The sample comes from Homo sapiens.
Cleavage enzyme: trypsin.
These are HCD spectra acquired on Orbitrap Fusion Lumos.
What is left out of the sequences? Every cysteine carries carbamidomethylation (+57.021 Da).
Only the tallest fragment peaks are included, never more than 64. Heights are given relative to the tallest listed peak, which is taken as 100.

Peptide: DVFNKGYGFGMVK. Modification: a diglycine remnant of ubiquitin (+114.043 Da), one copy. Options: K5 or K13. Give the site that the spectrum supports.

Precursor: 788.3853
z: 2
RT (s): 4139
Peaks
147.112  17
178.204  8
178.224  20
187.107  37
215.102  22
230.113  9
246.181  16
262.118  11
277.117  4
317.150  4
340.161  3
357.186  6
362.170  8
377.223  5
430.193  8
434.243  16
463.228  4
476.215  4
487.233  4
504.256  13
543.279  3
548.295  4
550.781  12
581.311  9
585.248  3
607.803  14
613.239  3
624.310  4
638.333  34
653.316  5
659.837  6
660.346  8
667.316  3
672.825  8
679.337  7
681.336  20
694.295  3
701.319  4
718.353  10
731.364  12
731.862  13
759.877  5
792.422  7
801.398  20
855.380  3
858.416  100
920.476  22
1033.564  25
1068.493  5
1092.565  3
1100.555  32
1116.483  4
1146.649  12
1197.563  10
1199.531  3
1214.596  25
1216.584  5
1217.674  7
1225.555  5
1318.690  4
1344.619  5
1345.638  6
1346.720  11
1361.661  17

The site of modification is K5; the peptide is DVFNK(+114.04)GYGFGMVK. y6 at 638.333, y7 at 801.398 and y8 at 858.416 can be explained by K5 but not by K13.

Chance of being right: 0.99
Ion assignments:
147.112 y1
187.107 a2
215.102 b2
246.181 y2
262.118 int. FN
357.186 int. NK(+114.04)
362.170 b3
377.223 y3
434.243 y4
463.228 int. K(+114.04)GY
476.215 b4
504.256 int. FNK(+114.04)
550.781 y9(2+)
581.311 y5
607.803 y10(2+)
638.333 y6
672.825 y11-NH3(2+)
681.336 y11(2+)
701.319 b5-NH3
718.353 b5
801.398 y7
858.416 y8
1100.555 y9
1197.563 y10-NH3
1214.596 y10
1361.661 y11